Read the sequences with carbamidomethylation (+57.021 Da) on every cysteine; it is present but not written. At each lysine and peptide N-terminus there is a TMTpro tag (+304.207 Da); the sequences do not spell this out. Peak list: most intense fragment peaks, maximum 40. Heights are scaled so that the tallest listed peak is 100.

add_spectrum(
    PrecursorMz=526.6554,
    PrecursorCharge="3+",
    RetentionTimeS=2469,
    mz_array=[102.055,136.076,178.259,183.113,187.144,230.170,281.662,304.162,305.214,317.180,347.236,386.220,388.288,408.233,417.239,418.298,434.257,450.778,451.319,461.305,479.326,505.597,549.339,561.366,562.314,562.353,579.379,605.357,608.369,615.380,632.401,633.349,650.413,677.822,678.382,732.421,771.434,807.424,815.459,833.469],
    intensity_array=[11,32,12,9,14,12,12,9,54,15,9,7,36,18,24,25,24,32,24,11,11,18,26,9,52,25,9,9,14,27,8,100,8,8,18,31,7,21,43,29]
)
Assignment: EQAVT[Dehydrated]LAQK
Confidence: uncertain
Peak identities: 633.349 -> b3 | 305.214 -> intact tag | 562.314 -> b2 | 815.459 -> b5 | 732.421 -> b4 | 562.353 -> y2-NH3 | 451.319 -> y1 | 434.257 -> b1 | 102.055 -> Imm-E | 579.379 -> y2 | 605.357 -> a3 | 561.366 -> y2-H2O | 650.413 -> y3 | 632.401 -> y3-H2O

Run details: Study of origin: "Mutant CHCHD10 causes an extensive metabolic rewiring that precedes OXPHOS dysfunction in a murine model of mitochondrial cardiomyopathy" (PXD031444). organism=Mus musculus. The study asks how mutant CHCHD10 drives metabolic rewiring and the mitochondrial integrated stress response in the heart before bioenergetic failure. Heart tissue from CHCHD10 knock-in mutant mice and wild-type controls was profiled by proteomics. Conditions of this sample: material: heart. The proteins had been digested by trypsin. The measurements used Orbitrap Fusion Lumos as the mass spectrometer and HCD for fragmentation.